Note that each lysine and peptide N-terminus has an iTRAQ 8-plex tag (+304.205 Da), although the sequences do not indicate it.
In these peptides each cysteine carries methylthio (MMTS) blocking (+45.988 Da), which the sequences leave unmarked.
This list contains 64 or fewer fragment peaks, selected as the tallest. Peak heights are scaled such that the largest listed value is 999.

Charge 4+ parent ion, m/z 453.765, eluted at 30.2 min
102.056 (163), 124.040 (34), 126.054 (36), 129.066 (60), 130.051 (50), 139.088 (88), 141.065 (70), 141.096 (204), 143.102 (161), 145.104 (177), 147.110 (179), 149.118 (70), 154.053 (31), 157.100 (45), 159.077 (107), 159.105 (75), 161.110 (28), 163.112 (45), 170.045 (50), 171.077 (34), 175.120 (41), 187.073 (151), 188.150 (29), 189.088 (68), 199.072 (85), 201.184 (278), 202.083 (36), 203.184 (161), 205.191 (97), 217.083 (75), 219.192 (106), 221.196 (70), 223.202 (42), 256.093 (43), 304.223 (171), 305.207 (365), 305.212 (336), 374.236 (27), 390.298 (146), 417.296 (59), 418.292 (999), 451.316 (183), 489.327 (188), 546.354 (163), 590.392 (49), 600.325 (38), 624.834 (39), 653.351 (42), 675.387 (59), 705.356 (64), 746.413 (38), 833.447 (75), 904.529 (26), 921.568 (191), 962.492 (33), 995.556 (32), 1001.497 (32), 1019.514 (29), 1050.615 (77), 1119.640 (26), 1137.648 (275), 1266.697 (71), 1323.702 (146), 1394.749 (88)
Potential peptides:
  LAGESESNLRK (0.99)
Formula: C63[13C]14H134N22[15N]2O25
Calculated monoisotopic mass: 1811.0362 Da
Share of listed intensity explained: 44%
Cleavages seen: 7 of 10
Protein match: Transitional endoplasmic reticulum ATPase (VCP, P55072)
Organism: Homo sapiens
Residues whose order the peaks leave open: S7-R10
Ion assignments: 451.316 -> y1, 921.568 -> y5, 1050.615 -> y6, 1137.648 -> y7, 1266.697 -> y8, 1323.702 -> y9, 1394.749 -> y10, 418.292 -> b1, 489.327 -> b2, 546.354 -> b3, 675.387 -> b4, 590.392 -> y2-NH3, 904.529 -> y5-NH3, 1119.640 -> y7-H2O, 624.834 -> y8-H2O^2, 653.351 -> y9-H2O^2, 390.298 -> a1, 305.212 -> intact tag

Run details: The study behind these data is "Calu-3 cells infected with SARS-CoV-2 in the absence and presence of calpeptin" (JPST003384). The sample was prepared from Homo sapiens. The study examines how the proteome of the human lung adenocarcinoma cell line Calu-3 changes on SARS-CoV-2 infection. Infection was done with and without calpeptin, a cysteine protease inhibitor that acts on the viral protease Mpro and on host cathepsin L and calpain. Each sample was fractionated, apparently by cation exchange, and the fractions were analysed by LC-MS/MS. Sample conditions: strain: Calu-3; material: cells. Proteolysis: trypsin. Instrument | TripleTOF 5600.